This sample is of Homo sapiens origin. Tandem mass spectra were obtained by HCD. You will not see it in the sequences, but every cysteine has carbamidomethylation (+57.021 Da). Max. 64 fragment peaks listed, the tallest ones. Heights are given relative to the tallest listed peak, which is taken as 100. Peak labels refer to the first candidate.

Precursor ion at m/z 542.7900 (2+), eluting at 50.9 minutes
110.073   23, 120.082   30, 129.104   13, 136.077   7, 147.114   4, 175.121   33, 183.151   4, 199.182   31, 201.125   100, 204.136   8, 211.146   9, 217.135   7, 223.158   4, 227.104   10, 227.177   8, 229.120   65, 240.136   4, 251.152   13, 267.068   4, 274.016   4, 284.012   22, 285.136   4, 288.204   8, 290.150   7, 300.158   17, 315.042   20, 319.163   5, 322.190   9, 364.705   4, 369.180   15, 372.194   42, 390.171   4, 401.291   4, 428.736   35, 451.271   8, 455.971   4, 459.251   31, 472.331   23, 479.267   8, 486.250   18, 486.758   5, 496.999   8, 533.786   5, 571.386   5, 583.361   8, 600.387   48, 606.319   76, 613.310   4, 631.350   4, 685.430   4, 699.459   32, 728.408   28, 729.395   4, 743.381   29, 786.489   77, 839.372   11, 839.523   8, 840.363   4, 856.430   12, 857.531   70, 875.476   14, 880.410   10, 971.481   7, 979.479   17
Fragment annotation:
175.121: y1+ +R
322.190: y2+ +F
459.251: y3+ +H
606.319: y4+ +F
743.381: y5+ +H
372.194: y5++
428.736: y6++ +L
486.250: y7++ +D
229.120: b2+ +LD
479.267: b4+ +LH
240.136: b4++
201.125: a2+
451.271: a4+
533.786: precursor-H2O++
223.158: internal LH-CO
251.152: internal LH
285.136: internal HF
110.073: immonium H
120.082: immonium F
Plausible peptides:
1. LDLHFHFR: 0.99
Formula: C52H73N15O11
Calculated mass: 1083.5614 Da
Precursor error: +3.7 ppm
Share of listed intensity explained: 46%
Precursor neutral mass: 1083.565 Da
Residues whose order the peaks leave open: none